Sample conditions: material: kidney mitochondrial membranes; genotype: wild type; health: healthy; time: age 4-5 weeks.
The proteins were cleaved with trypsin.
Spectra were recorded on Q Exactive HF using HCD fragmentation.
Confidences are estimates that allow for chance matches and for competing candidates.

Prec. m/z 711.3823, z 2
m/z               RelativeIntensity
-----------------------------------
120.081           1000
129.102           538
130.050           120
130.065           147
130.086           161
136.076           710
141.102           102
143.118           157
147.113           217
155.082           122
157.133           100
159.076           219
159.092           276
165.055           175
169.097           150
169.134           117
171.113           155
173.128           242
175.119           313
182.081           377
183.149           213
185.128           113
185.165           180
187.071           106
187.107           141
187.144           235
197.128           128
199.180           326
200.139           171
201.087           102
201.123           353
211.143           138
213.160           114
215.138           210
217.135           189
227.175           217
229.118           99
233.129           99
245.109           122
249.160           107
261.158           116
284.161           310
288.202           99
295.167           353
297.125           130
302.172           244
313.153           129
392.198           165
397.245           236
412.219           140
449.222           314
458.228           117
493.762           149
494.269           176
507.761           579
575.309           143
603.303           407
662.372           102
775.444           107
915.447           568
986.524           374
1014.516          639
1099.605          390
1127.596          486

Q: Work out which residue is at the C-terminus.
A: It is tyrosine (Y).

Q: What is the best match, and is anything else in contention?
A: RYPWPTNVLLY
Assignment confidence: 99%
Other candidates: none in contention

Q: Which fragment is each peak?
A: 182.08 = y1 | 295.17 = y2 | 603.30 = b4 | 915.45 = b7 | 458.23 = b7 2+ | 1014.52 = b8 | 507.76 = b8 2+ | 1127.60 = b9 | 392.20 = b6-H2O 2+ | 449.22 = b7-H2O 2+ | 575.31 = a4 | 986.52 = a8 | 1099.61 = a9 | 313.15 = PTN internal | 412.22 = PTNV internal | 136.08 = Imm-Y | 159.09 = Imm-W

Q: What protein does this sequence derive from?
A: Mpv17-like protein (Mpv17l, Q99MS3), residues 14 to 24.

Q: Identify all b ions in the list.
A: b4, b7, b8 and b9.

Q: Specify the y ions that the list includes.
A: y1 and y2.